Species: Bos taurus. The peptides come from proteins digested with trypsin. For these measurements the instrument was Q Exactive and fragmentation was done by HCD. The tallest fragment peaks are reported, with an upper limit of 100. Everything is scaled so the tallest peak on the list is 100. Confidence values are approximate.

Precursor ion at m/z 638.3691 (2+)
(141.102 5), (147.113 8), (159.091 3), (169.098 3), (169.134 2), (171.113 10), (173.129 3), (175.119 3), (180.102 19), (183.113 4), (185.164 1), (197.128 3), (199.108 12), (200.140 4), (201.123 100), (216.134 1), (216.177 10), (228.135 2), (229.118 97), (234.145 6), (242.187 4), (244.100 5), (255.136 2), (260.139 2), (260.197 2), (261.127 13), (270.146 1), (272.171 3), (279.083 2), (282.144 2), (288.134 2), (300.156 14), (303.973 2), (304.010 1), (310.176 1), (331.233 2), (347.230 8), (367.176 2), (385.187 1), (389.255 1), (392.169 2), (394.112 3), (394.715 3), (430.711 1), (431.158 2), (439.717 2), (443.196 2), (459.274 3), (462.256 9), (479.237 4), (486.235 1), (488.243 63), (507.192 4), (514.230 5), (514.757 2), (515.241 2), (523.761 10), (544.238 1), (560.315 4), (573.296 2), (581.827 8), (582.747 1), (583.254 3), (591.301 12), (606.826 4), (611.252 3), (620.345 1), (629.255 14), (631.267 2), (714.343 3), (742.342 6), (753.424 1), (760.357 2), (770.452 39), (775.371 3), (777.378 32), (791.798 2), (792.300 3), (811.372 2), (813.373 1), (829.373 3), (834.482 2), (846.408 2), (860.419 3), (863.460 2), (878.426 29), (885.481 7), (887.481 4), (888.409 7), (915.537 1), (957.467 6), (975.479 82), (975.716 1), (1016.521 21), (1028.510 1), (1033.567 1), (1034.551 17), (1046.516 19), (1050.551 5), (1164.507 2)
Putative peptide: IKFDDVVQAIK
Confidence: 0.90
Other possibilities: n/a
Mods: none; Elemental formula: C59H98N14O17; Mass error: +0.2 ppm; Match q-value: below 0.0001; Protein match: 1-phosphatidylinositol 4,5-bisphosphate phosphodiesterase gamma (PLCG2, A0AAA9S613); Location: 435-445; Taxon: Bos taurus; Order not shown by the fragments: D4-Q8
Identified fragments: 147.113 = y1; 242.187 = b2; 260.197 = y2; 331.233 = y3; 389.255 = b3; 581.827 = y10 2+; 887.481 = y8; 1034.551 = y9
Probably co-isolated: DLAPTWEDLSK/2 at m/z 637.82, with 229.118 = b2; 234.145 = y2; 300.156 = b3; 347.230 = y3; 462.256 = y4; 591.301 = y5; 777.378 = y6; 813.373 = b7; 878.426 = y7; 975.479 = y8; 1046.516 = y9